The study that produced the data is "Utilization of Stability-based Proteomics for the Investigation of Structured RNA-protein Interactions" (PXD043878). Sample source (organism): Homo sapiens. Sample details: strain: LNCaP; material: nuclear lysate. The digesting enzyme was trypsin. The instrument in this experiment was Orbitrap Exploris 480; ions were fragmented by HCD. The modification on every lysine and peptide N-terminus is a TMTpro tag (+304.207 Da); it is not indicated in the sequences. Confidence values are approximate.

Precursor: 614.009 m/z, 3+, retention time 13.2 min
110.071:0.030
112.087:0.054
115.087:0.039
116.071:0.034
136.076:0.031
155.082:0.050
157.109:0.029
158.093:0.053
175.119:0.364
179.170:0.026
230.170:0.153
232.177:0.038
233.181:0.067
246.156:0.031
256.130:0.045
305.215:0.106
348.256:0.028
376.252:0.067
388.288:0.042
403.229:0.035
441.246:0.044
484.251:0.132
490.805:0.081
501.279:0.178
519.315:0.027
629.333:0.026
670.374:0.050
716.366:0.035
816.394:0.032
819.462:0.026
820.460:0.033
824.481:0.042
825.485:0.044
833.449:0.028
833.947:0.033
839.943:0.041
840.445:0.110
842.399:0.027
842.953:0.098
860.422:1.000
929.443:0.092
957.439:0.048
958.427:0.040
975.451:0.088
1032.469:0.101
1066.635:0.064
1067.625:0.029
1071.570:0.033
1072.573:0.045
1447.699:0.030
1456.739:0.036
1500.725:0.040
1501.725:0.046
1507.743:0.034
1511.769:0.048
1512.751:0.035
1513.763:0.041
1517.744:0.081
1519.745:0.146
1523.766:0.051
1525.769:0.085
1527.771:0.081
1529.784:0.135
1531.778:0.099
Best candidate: AKGN[Deamidated]GSSQPGTAR
Confidence: high
Chemical formula: C64[13C]14H132N20[15N]4O26; Calculated monoisotopic mass: 1839.0096 Da; Share of listed intensity explained: 55%; Bonds covered: 10 of 12; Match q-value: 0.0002; Protein match: Ras-related protein Rab-21 (RAB21, Q9UL25); Residues: 190-202; Neutral mass: 1839.005 Da; Residues the ladder does not order: P9-T11
Ion assignments: [(175.119, "y1"), (246.156, "y2"), (501.279, "y5"), (629.333, "y6"), (716.366, "y7"), (860.422, "y9"), (975.451, "y10"), (1032.469, "y11"), (376.252, "b1"), (490.805, "b4²⁺"), (519.315, "b5²⁺"), (670.374, "b8²⁺"), (833.449, "b12²⁺"), (157.109, "y1-H2O"), (158.093, "y1-NH3"), (484.251, "y5-NH3"), (957.439, "y10-H2O"), (958.427, "y10-NH3"), (348.256, "a1"), (155.082, "internal-PG"), (256.130, "internal-PGT"), (112.087, "imm. R-NH3"), (305.215, "cleaved tag"), (833.947, "b12²⁺ iso1")]